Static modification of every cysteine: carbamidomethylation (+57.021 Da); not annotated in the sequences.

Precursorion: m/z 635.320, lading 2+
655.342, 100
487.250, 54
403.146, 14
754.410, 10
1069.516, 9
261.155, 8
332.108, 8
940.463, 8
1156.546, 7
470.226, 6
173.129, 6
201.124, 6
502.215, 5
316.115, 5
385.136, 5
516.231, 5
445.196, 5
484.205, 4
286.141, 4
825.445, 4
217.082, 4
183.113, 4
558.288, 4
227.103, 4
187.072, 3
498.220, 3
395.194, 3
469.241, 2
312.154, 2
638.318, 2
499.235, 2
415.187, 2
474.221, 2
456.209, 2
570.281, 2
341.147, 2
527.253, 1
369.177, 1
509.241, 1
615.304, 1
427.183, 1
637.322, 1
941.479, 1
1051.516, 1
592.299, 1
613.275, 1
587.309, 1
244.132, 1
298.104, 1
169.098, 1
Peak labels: y2+ +NK at 261.16 | y4+ +PE at 487.25 | y5+ +A at 558.29 | y6+ +P at 655.34 | y7+ +V at 754.41 | y8+ +A at 825.45 | y10+ +ED at 1069.52 | y11+ +S at 1156.55 | b2+ +LS at 201.12 | b4+ +ED at 445.20 | b5+ +A at 516.23 | b6+ +V at 615.30 | y2-NH3+ at 244.13 | y4-H2O+ at 469.24 | y4-NH3+ at 470.23 | y6-NH3+ at 638.32 | b2-H2O+ at 183.11 | b3-H2O+ at 312.15 | b4-H2O+ at 427.18 | b5-H2O+ at 498.22 | a2+ at 173.13 | internal PA at 169.10 | internal DA at 187.07 | internal SE at 217.08 | internal PE at 227.10 | internal DAV at 286.14 | internal EDA-H2O at 298.10 | internal EDA at 316.12 | internal SED at 332.11 | internal PEN at 341.15 | internal PAPE at 395.19 | internal SEDA at 403.15
Candidates:
1. LSEDAVPAPENK (very strong)
Modifications: none; Explained intensity: 88%; Bonds covered: 8 of 11; Protein match: Nucleolar complex protein 2 homolog (LOC113493303, A0A7E5VFF9); Residues: 611-622; Organism: Trichoplusia ni; Measured neutral mass: 1268.625 Da

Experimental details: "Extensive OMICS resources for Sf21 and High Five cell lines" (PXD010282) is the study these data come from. Species listed for the study: Spodoptera frugiperda and Trichoplusia ni. The sample: strain: High Five; material: cells; extract: tryptic peptides, high pH reversed-phase prefractionated; method: MaxQuant Andromeda peak list, HCD FTMS. Proteolytic enzyme: trypsin. Fragment m/z values are singly charged equivalents where a charge could be assigned, and as recorded otherwise.